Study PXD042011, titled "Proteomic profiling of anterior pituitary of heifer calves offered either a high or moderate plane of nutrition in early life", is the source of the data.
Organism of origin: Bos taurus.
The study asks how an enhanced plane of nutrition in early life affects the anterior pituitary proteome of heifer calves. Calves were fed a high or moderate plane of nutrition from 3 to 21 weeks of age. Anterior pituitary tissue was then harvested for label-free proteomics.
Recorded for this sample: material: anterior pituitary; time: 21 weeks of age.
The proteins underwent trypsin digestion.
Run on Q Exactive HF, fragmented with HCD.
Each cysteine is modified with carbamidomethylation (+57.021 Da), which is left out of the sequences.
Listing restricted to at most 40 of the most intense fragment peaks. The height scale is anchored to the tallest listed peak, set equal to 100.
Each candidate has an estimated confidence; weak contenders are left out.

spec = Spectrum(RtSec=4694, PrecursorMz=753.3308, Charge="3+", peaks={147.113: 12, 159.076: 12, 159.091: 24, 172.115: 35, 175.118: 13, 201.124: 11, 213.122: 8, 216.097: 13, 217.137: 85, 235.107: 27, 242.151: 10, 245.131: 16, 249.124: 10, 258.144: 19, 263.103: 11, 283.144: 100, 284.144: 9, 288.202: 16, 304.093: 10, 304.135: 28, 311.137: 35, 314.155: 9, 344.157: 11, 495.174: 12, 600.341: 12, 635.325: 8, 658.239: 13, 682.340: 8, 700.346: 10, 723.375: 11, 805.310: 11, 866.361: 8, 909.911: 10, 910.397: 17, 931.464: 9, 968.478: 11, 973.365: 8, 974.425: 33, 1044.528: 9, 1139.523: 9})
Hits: {"YFESVLDREWQFYCCR": 0.90}
Modifications: only the fixed ones
Molecular formula: C102H140N26O29S2
Bond coverage: 7 of 15
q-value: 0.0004
From protein: Dermatopontin (DPT, P19427)
Peak identities: y1 (175.12), y3 (495.17), y4 (658.24), y5 (805.31), y13++ (909.91), y14++ (974.43), b2 (311.14), b9 (1139.52), a2 (283.14), W immonium (159.09)